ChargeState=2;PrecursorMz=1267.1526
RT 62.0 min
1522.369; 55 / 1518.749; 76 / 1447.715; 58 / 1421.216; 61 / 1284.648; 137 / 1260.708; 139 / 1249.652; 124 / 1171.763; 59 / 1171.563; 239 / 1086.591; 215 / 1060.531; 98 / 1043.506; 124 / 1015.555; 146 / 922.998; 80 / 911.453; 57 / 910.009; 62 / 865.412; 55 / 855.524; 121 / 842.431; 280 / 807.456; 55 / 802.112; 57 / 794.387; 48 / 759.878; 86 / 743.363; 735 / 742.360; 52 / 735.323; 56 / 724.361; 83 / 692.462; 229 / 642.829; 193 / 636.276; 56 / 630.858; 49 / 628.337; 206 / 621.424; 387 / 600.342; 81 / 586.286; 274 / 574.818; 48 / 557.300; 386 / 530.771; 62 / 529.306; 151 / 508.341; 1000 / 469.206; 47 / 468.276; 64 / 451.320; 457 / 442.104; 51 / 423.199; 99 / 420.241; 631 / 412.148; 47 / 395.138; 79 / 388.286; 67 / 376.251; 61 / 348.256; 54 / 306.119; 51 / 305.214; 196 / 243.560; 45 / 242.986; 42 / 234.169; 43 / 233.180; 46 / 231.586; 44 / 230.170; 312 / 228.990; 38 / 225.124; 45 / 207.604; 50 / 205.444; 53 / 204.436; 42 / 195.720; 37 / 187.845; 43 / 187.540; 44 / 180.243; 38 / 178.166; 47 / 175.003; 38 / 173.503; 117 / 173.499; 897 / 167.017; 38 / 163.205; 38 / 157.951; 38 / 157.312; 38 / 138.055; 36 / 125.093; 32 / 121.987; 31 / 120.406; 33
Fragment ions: 305.214 -> tag ion, 395.138 -> YAC[Carbamidomethyl] internal, 420.241 -> b1, 423.199 -> HADV internal, 451.320 -> y1, 508.341 -> y2, 529.306 -> a2, 557.300 -> b2, 586.286 -> b8^2, 600.342 -> a3, 621.424 -> y3, 628.337 -> b3, 642.829 -> b9^2, 692.462 -> y4, 724.361 -> b10^2, 743.363 -> b4, 759.878 -> b11^2, 842.431 -> b5, 855.524 -> y5, 911.453 -> b6-18, 1015.555 -> y6, 1043.506 -> b7, 1086.591 -> y7, 1171.563 -> b8, 1249.652 -> y8, 1284.648 -> b9, 1447.715 -> b10, 1518.749 -> b11
Peptide call: [TMTpro]-DHADVSNQLYAC[Carbamidomethyl]YAIGK[TMTpro]
Reliability: confident
Modified residues: a TMTpro tag on the N-terminus, carbamidomethylation on C12 and a TMTpro tag on K17 | Calculated monoisotopic mass: 2532.2928 Da | Precursor mass error: -0.9 ppm | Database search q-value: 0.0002 | From protein: V-type proton ATPase subunit B, brain isoform (Atp6v1b2, P62815) | Protein positions: 414-430 | Species: Rattus norvegicus

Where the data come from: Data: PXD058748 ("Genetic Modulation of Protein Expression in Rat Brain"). Sample organism: Rattus norvegicus. Sample details: material: whole brain. Digest: trypsin. Recorded with HCD fragmentation (instrument: Orbitrap Fusion).